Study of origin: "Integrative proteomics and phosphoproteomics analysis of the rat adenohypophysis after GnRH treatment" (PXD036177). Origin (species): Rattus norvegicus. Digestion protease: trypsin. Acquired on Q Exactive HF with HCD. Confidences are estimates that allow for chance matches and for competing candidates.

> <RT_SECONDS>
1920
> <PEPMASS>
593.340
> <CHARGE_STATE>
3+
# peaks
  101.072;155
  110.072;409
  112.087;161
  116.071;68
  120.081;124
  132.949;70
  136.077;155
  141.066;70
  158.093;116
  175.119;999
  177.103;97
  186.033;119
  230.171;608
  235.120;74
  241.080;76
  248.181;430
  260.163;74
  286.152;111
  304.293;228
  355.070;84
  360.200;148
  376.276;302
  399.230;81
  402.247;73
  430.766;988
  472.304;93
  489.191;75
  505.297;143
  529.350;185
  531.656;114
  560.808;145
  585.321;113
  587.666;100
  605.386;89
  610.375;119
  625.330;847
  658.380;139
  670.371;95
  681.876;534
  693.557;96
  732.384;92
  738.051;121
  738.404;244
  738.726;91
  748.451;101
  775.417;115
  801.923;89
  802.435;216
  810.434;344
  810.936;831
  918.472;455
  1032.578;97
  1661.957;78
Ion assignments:
y1: 175.119
y4: 529.350
y5: 658.380
y7: 918.472
b4^2+: 430.766
b6^2+: 560.808
b7^2+: 625.330
b8^2+: 681.876
b9^2+: 738.404
b10^2+: 802.435
y1-NH3: 158.093
y2-NH3: 286.152
y3-NH3: 399.230
parent-NH3^3+: 587.666
immonium Q: 101.072
immonium R-NH3: 112.087
intact tag: 230.171
Possible sequences:
1) [TMT6plex]-GK[TMT6plex]TDMEEIIQR (probable)
Mods: a TMT 6/10/11-plex tag on the N-terminus and a TMT 6/10/11-plex tag on K2; Elemental formula: C70[13C]8H134N18[15N]2O24S; Share of listed intensity explained: 53%; Bond coverage: 6 of 10; Source protein: Polyadenylate-binding protein-interacting protein 1 (Paip1, A0A0G2JVP5); Residues: 385-395